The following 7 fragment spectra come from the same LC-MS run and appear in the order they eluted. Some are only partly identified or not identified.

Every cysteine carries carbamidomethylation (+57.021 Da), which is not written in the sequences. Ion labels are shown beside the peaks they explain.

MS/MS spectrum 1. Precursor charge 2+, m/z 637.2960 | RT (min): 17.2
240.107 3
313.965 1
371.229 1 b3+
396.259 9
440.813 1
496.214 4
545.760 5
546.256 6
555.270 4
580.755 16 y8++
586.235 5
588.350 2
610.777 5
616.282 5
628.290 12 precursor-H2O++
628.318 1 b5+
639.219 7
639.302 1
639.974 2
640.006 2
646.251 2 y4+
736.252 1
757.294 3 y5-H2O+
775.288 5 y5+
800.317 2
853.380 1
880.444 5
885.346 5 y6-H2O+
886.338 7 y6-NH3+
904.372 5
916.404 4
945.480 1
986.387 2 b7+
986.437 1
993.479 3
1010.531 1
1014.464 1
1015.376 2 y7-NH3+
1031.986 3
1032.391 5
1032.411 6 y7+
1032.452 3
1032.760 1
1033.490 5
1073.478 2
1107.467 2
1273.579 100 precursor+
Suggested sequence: IKEQEDY(+79.97)IR (confidence 0.99)

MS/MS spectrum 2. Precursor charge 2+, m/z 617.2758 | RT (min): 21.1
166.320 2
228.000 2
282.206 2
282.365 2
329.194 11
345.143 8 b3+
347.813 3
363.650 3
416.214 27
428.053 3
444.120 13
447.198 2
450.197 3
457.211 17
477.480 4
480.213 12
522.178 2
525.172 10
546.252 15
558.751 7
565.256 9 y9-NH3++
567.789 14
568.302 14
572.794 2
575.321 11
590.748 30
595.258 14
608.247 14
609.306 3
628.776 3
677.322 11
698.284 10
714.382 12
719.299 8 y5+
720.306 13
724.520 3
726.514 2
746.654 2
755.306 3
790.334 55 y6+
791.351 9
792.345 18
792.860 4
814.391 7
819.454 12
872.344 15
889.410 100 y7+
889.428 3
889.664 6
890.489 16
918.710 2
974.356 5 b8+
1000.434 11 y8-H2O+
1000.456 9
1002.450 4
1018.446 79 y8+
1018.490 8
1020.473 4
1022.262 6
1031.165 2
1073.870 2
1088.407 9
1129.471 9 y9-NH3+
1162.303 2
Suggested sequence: SQEVAY(+79.97)TDIK (confidence 0.99)
From protein: Glycogen synthase kinase-3 alpha (GSK3A, P49840)
Position in protein: 114-123
Species: Homo sapiens

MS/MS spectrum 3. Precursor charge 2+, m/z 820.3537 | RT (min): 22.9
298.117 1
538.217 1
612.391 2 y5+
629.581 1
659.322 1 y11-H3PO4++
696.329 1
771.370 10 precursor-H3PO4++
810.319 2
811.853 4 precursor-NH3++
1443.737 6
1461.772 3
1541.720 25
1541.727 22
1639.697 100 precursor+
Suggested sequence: SHS(+79.97)ES(+79.97)PSRLPINR (confidence 0.25); else SHSES(+79.97)PS(+79.97)RLPINR (confidence 0.20); else SHS(+79.97)ESPS(+79.97)RLPINR (confidence 0.10); else anything else (confidence 0.45)

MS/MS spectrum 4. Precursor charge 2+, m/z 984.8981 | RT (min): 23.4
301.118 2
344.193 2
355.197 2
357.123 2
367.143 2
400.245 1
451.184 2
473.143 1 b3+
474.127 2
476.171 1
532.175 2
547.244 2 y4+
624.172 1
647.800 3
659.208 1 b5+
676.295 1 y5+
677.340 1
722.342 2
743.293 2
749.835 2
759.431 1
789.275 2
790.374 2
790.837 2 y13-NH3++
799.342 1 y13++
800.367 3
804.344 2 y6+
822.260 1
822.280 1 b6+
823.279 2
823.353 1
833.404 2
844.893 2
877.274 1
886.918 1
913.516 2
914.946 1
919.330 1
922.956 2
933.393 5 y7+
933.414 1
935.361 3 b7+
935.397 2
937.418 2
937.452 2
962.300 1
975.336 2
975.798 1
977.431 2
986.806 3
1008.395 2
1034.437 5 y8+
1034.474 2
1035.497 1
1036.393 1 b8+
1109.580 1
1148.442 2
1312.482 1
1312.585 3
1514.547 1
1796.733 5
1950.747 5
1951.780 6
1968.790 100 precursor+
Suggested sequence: Y(+79.97)QTGEYLTEQEDEQR (confidence 0.65); else YQT(+79.97)GEYLTEQEDEQR (confidence 0.10); else YQTGEY(+79.97)LTEQEDEQR (confidence 0.10)
From protein: BCL-6 corepressor-like protein 1 (BCORL1, Q5H9F3)
Position in protein: 1340-1354
Species: Homo sapiens

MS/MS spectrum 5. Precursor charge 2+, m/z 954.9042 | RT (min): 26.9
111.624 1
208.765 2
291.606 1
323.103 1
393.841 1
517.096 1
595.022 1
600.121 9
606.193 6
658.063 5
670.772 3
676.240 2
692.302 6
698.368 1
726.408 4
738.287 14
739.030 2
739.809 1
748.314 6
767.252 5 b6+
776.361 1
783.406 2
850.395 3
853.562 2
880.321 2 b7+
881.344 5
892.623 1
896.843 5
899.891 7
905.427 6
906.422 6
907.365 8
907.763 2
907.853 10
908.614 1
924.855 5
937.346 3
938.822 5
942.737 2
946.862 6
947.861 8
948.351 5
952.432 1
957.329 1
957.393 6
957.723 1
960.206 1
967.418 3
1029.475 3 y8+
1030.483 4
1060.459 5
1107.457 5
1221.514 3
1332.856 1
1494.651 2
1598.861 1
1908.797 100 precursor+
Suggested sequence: SDY(+79.97)SPHISCHDELLR (confidence 0.35); else SDYS(+79.97)PHISCHDELLR (confidence 0.10); else S(+79.97)DYSPHISCHDELLR (confidence 0.10); else anything else (confidence 0.45)

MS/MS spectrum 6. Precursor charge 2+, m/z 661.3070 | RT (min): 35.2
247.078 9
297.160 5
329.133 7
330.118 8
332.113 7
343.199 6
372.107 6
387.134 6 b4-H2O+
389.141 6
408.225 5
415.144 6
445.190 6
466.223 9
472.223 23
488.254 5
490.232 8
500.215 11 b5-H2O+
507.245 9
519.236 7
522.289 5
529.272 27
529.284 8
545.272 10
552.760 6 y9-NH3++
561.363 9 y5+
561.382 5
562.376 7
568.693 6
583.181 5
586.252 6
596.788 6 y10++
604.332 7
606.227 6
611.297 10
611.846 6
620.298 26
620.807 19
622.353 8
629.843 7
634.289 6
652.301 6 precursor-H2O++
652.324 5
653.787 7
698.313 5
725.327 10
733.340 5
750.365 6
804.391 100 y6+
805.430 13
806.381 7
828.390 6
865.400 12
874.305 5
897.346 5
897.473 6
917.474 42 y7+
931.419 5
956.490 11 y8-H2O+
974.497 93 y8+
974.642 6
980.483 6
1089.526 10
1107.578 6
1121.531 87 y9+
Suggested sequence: EAM(+15.99)GIY(+79.97)ISTLK (confidence 0.99)
From protein: Activator of 90 kDa heat shock protein ATPase homolog 1 (AHSA1, O95433)
Position in protein: 146-156
Species: Homo sapiens

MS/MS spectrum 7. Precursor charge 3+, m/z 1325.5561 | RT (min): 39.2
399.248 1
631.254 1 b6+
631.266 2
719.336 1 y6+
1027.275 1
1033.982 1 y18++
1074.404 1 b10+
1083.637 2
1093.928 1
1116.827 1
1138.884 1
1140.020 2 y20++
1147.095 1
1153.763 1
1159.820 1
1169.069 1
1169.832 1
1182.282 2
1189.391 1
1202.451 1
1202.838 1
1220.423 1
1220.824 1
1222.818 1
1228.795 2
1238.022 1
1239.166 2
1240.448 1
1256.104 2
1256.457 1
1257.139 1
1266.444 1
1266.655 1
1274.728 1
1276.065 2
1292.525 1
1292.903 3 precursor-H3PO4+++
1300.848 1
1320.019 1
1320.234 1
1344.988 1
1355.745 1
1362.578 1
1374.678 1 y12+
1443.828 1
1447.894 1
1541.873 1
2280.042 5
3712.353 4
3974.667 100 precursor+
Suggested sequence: DAESVECPDADS(+79.97)LNIPDVDEEGYSIKPETNQNDTK (confidence 0.60); else anything else (confidence 0.40)

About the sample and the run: Sample from Homo sapiens. Experimental condition: strain: HEK293T; material: cell lysate; extract: TiO2 phosphopeptide enrichment. Cleaved with trypsin.